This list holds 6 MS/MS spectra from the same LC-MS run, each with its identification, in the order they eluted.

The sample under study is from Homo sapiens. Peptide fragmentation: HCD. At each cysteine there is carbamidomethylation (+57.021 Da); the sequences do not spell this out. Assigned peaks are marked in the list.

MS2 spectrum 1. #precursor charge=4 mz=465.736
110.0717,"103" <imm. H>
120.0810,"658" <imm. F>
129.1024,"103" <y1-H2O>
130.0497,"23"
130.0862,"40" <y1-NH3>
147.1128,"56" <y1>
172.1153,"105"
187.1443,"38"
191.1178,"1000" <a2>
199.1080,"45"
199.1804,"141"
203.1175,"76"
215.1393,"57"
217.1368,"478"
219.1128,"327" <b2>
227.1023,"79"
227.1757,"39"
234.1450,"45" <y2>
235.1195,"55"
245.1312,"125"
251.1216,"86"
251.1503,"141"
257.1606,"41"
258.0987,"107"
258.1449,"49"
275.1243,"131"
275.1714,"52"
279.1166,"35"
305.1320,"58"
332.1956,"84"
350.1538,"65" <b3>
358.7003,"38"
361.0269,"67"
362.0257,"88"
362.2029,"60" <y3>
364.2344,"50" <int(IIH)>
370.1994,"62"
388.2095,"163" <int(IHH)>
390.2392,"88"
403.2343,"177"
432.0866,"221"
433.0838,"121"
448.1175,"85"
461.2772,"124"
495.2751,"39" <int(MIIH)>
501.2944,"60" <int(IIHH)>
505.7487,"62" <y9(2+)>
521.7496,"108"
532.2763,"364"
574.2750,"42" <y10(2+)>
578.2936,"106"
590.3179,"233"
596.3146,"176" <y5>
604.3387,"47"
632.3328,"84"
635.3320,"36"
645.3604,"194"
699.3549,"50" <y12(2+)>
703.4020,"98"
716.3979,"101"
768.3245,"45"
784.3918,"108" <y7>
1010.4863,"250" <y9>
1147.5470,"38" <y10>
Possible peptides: {"AFMIIHHPESTPHQSK": 0.99}
Cleavages seen: 10 of 15

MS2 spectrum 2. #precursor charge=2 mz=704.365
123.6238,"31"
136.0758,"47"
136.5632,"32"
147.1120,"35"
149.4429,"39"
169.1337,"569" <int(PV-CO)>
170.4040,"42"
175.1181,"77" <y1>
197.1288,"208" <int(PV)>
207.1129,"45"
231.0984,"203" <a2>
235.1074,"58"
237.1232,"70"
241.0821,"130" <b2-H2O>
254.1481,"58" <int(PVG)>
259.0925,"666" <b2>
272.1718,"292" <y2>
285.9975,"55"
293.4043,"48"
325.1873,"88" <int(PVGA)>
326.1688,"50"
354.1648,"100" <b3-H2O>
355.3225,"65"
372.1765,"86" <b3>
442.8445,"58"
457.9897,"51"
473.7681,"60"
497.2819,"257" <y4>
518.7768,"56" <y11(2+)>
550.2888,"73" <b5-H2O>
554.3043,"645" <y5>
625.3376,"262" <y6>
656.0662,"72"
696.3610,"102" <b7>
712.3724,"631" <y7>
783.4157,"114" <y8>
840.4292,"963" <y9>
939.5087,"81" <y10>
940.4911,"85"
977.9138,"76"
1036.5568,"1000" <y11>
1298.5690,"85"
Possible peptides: {"EELPVGASAGPQPR": 0.99}
Cleavages seen: 11 of 13

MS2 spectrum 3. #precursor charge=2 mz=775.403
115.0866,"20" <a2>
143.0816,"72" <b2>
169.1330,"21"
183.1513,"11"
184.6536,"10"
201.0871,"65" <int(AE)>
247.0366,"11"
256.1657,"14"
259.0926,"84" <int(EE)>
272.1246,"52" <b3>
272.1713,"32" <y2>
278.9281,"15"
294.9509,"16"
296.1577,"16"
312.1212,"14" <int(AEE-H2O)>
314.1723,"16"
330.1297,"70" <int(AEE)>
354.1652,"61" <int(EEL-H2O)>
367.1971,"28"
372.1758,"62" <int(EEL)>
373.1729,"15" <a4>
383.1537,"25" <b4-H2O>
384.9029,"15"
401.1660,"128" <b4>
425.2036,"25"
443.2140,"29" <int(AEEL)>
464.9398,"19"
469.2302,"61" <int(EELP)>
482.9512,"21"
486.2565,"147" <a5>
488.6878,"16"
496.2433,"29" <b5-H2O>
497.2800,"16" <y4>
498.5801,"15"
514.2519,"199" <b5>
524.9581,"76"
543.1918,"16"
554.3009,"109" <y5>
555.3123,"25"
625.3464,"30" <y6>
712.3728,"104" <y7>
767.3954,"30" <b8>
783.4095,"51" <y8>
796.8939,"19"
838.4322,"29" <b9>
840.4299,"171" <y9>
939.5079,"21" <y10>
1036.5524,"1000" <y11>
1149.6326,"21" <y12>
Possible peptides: {"AAEELPVGASAGPQPR": 0.99}
Cleavages seen: 12 of 15

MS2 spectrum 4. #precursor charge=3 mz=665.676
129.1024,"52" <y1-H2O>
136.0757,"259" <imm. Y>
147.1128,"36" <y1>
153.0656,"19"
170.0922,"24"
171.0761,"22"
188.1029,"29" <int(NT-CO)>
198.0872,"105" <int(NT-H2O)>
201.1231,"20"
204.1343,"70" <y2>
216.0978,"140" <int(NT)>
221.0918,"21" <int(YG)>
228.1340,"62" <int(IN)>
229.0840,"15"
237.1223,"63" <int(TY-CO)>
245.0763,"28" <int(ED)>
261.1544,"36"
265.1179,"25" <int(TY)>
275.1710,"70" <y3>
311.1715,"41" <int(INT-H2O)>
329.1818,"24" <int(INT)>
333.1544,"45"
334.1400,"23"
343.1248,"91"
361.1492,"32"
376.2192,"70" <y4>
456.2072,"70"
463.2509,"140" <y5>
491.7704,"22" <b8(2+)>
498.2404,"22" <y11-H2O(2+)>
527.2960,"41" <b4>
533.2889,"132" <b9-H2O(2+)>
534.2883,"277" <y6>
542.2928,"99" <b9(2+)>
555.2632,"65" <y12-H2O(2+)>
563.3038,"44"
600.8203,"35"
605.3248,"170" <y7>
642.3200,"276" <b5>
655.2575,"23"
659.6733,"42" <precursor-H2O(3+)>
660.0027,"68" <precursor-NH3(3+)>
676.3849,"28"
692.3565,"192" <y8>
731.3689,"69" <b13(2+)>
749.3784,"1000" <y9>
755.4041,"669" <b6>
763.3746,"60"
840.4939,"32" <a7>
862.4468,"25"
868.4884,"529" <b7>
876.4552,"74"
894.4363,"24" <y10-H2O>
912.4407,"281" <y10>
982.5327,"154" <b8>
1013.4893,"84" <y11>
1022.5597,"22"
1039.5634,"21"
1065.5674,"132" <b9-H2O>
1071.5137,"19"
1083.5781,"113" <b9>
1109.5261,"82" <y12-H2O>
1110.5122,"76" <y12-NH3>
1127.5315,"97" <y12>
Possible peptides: {"RQLEDIINTYGSAASTAGK": 0.99}
Cleavages seen: 15 of 18

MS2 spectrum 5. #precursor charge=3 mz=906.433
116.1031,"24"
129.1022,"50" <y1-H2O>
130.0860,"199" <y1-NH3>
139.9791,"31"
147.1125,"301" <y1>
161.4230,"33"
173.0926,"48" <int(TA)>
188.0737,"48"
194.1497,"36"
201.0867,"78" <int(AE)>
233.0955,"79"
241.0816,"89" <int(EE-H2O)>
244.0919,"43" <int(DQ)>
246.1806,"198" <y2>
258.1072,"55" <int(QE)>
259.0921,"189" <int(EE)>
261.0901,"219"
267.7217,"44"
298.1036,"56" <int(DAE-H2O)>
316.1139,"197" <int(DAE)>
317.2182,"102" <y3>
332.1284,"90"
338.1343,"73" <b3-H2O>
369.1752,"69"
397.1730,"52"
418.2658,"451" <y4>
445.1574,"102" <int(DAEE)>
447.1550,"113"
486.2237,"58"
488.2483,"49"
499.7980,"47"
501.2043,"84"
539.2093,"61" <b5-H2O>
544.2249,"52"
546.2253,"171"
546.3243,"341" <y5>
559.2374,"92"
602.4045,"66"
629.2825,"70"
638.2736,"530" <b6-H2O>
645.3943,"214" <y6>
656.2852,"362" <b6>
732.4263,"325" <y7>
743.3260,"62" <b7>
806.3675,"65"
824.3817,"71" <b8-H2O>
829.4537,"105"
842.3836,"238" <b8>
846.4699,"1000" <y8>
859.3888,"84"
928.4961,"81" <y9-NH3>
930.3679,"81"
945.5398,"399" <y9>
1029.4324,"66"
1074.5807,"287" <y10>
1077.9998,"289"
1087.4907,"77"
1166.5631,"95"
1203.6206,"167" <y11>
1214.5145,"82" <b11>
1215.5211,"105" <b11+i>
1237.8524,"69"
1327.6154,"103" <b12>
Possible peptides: {"EPESNVSVDQEIDAEEVNSVQTAVK with an M+1 precursor": 0.90}
Cleavages seen: 16 of 24

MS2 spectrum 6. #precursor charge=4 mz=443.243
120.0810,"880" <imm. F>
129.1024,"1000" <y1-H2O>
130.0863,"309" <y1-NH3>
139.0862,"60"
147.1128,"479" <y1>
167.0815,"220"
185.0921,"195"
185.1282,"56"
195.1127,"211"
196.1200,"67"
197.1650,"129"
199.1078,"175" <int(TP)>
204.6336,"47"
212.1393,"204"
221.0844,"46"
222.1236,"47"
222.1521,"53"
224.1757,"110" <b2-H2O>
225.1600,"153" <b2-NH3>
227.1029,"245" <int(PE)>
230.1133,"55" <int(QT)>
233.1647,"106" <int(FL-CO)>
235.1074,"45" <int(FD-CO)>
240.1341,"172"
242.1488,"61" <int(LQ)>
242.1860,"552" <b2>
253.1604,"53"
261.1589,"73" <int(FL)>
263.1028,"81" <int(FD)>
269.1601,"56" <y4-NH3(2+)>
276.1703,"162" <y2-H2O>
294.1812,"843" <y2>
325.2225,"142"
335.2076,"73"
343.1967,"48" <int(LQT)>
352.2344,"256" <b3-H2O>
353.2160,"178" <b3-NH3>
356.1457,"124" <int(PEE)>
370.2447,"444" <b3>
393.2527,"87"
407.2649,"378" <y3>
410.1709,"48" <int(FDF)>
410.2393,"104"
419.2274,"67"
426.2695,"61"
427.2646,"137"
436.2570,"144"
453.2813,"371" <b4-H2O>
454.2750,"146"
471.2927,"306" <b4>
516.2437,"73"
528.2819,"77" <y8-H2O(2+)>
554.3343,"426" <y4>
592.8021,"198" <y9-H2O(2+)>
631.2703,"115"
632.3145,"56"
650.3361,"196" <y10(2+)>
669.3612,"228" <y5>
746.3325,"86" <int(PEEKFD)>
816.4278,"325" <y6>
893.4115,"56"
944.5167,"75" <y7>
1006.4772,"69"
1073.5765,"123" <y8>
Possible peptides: {"KLQTPEEKFDFLFK": 0.99}
Cleavages seen: 11 of 13